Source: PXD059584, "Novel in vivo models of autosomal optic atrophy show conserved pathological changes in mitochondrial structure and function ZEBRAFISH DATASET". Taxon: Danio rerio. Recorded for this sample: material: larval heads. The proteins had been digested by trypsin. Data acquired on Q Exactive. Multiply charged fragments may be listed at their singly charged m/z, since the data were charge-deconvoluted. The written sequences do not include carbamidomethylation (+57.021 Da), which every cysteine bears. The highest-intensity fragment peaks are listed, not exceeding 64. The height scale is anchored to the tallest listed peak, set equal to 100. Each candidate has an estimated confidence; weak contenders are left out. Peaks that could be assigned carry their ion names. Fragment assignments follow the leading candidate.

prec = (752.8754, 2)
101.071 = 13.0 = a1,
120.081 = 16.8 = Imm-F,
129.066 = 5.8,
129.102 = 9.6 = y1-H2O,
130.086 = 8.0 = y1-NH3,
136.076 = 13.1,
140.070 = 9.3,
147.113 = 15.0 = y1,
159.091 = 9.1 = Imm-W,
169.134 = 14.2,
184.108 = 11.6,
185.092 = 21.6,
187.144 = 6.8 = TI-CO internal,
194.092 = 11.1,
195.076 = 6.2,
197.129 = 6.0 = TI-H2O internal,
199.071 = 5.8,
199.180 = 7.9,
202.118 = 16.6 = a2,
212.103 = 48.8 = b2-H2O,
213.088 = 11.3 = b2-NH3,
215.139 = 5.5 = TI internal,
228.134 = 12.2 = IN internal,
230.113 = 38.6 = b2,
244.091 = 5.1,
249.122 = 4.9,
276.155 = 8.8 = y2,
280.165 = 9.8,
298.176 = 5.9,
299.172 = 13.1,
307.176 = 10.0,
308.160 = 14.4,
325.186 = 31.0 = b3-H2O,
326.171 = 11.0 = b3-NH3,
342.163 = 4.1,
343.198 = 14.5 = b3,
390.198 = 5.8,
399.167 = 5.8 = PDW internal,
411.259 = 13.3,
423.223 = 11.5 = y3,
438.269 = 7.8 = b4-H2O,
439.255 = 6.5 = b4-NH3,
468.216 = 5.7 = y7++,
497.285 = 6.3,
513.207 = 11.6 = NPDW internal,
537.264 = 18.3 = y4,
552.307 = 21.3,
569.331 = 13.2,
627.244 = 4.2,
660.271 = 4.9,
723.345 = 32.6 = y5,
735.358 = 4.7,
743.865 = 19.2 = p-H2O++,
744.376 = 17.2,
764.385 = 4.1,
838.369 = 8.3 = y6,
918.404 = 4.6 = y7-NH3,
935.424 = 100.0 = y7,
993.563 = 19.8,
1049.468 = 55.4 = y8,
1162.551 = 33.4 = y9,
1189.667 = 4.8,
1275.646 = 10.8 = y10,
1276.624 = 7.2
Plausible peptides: {"QTIINPDWNFEK": "99%"}
Elemental formula: C69H101N17O21 | Theoretical neutral mass: 1503.7358 Da | Explained intensity: 67% | Bond coverage: 10 of 11 | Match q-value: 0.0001 | Species: Danio rerio | Measured neutral mass: 1503.736 Da